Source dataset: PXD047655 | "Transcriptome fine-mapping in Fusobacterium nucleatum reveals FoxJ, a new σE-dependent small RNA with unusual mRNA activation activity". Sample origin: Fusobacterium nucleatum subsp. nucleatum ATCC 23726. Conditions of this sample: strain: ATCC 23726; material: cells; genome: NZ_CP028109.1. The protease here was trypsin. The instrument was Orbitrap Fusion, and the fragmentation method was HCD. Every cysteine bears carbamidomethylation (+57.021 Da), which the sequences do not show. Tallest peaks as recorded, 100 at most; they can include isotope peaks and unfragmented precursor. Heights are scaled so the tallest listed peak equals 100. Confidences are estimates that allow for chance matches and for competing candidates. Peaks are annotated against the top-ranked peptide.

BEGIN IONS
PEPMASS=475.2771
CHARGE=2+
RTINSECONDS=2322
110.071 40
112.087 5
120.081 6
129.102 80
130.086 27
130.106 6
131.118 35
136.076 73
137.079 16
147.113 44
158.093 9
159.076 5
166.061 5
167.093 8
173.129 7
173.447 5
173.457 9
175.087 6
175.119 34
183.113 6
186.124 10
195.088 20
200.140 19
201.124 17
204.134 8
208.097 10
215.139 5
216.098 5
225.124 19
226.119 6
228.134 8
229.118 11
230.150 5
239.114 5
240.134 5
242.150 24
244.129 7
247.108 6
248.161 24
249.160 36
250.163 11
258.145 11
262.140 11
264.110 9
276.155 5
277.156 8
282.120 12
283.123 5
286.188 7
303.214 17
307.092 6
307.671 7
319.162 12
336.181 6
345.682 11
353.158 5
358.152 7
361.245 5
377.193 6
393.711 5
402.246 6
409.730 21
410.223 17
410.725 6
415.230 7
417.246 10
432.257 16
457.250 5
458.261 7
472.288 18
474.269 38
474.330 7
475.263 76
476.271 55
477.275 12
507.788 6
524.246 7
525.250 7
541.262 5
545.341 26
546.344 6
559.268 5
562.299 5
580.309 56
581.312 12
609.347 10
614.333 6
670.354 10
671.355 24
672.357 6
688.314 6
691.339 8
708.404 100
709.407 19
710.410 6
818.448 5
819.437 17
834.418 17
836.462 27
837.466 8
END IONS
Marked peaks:
* 147.113 = y(1)
* 303.214 = y(2)
* 432.257 = y(3)
* 545.341 = y(4)
* 708.404 = y(5)
* 836.462 = y(6)
* 242.150 = b(2)
* 129.102 = y(1)-H2O
* 130.086 = y(1)-NH3
* 286.188 = y(2)-NH3
* 415.230 = y(3)-NH3
* 818.448 = y(6)-H2O
* 819.437 = y(6)-NH3
* 409.730 = y(6)-H2O++
* 410.223 = y(6)-NH3++
* 225.124 = b(2)-NH3
* 393.711 = b(6)-NH3++
* 562.299 = int(YIER)
* 112.087 = R-NH3 immonium
* 136.076 = Y immonium
* 130.106 = y(1)-H2O isotope
* 137.079 = Y immonium isotope
* 410.725 = y(6)-NH3++ isotope
* 546.344 = y(4) isotope
* 709.407 = y(5) isotope
* 710.410 = y(5) 2nd isotope
* 837.466 = y(6) isotope
Proposed sequence: IQYIERK
Posterior probability: 99%
Monoisotopic mass: 948.5393 Da
Error: +0.4 ppm
Explained intensity: 39%
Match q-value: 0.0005
From protein: Phosphatidylserine decarboxylase proenzyme (psd, Q8RGF2)
Species: Fusobacterium nucleatum
Measured neutral mass: 948.540 Da
Residues the ladder does not order: none